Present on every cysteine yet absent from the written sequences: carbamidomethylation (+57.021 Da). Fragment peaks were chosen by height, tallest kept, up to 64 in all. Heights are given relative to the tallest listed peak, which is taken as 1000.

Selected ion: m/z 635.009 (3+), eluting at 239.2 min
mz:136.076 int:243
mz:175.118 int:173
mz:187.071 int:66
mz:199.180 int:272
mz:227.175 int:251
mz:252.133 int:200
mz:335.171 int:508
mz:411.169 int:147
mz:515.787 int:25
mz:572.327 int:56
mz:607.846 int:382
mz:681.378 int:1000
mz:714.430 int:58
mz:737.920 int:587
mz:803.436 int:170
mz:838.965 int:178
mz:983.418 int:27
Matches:
  EPAMLFALLASGELERR (prob. 0.99)
PTMs: none
Monoisotopic mass: 1902.0033 Da
Explained intensity: 76%
Backbone bonds with an ion: 8 of 16
Protein match: Bifunctional glutamine synthetase adenylyltransferase/adenylyl-removing enzyme (glnE, Q88QZ4)
Position in protein: 64-80
Species: Pseudomonas putida
Annotation: 175.118: y1, 515.787: y9++, 572.327: y10++, 607.846: y11++, 681.378: y12++, 737.920: y13++, 803.436: y14++, 838.965: y15++, 411.169: b4-H2O, 187.071: int. GE, 199.180: int. LL-CO, 227.175: int. LL

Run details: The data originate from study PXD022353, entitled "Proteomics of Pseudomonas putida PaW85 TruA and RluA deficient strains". Sample origin: Pseudomonas putida KT2440. The sample: strain: PaW85 (KT2440 isogenic); material: whole cells; genotype: rluA deletion; medium: M9 glucose + casamino acids; time: mid-log phase. Proteolytic enzyme: trypsin. Spectrometer: LTQ Orbitrap XL.